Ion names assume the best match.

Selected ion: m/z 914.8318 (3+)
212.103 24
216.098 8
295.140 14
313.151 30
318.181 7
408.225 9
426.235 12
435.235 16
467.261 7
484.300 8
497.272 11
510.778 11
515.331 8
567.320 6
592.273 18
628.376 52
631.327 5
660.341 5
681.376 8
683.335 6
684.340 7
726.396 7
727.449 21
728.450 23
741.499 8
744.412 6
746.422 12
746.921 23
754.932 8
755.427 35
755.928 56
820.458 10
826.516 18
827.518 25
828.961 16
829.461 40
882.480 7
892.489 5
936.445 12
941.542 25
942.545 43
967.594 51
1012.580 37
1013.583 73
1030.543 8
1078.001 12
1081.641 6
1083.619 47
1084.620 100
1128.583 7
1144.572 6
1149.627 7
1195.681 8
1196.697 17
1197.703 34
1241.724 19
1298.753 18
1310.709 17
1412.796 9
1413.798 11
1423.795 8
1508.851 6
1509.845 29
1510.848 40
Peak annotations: y_4 (515.331) | y_6 +LL (741.499) | y_8 +PE (967.594) | y_8 2+ (484.300) | y_9 +N (1081.641) | y_10 +N (1195.681) | y_11 +D (1310.709) | y_12 +L (1423.795) | y_22 3+ (820.458)
Suggested sequence: DAPPGSKPQTVQLLDNNPELLNLLR
Confidence: 0.90
Chemical formula: C120H200N34O39
Theoretical neutral mass: 2741.4712 Da
Intensity explained: 10%
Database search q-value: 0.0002
Probable second peptide in the scan: GIFPNTLAADVVPATIAR/2 at m/z 913.51, with b_3 (318.181) | y_6 (628.376) | y_7 (727.449) | y_8 (826.516) | y_9 (941.542) | y_10 (1012.580) | y_11 (1083.619) | y_12 (1196.697) | y_15 (1508.851)

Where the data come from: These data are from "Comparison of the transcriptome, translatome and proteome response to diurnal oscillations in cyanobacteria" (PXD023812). The material is from Synechocystis sp. PCC 6803 substr. GT-I. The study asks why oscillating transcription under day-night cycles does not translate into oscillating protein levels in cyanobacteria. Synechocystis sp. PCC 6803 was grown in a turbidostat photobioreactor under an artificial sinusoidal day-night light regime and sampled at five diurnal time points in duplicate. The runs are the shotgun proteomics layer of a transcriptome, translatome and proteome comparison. Experimental condition: strain: PCC 6803 substrain GT-I; material: cells; medium: BG-11; setting: turbidostat photobioreactor, artificial day-night light regime, 7% CO2. Protein cleavage by trypsin. The peptide ions were fragmented by HCD; the mass spectrometer was Q Exactive HF.